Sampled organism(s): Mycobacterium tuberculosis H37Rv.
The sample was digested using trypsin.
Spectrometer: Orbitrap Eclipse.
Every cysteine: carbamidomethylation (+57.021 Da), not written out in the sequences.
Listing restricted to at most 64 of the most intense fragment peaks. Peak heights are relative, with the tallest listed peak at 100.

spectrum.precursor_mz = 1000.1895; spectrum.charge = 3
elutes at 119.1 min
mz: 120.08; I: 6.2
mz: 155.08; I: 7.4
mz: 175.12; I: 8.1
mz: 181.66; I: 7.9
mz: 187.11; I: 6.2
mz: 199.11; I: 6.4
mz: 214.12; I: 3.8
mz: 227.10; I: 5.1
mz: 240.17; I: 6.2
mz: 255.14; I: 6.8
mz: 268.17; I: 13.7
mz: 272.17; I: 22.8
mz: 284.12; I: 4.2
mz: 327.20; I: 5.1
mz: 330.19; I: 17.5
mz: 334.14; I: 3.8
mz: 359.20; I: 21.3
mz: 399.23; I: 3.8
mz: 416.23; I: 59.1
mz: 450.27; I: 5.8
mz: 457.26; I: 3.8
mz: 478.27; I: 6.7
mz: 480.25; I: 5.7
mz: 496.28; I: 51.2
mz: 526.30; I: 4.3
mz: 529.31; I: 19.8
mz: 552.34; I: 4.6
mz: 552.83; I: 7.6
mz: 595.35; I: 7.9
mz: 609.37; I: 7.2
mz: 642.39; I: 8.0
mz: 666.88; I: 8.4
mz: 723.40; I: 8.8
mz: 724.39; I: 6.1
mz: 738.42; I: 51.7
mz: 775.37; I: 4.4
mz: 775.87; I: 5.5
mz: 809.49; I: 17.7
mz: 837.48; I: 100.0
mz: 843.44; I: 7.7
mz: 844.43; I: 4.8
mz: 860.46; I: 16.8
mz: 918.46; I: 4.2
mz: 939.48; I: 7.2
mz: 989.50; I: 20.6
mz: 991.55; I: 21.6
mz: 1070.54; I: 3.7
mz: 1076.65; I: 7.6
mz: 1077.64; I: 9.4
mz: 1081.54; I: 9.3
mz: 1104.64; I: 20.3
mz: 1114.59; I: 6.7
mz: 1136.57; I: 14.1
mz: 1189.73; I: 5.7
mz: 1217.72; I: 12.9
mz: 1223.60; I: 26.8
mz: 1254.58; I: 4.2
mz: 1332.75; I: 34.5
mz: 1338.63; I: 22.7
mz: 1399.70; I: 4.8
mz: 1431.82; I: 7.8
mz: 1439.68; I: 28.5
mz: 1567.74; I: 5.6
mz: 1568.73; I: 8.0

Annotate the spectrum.
175.12 y1 +R
272.17 y2 +P
359.20 y3 +S
416.23 y4 +G
529.31 y5 +I
642.39 y6 +L
860.46 y7 +W[Dioxidation]
989.50 y8 +E
1136.57 y9 +F
1223.60 y10 +S
1338.63 y11 +D
1439.68 y12 +T
1567.74 y13 +Q
1081.54 y19++
399.23 b3 +LRE
609.37 b5 +PL
738.42 b6 +E
837.48 b7 +V
991.55 b9 +PG
1104.64 b10 +L
552.83 b10++
1217.72 b11 +L
1332.75 b12 +D
666.88 b12++
1431.82 b13 +V
255.14 y2-NH3
843.44 y7-NH3
775.37 y13-H2O++
809.49 a7
1076.65 a10
1189.73 a11
155.08 internal PG
199.11 internal EP-CO
227.10 internal EP
268.17 internal PGL
496.28 internal PGLLD
595.35 internal PGLLDV
120.08 imm F
775.87 y13-H2O++ isotope

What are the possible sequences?
LREPLEVPGLLDVQTDSFEW[Dioxidation]LIGSPR [0.90]

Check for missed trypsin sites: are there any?
Yes, 1: after R2.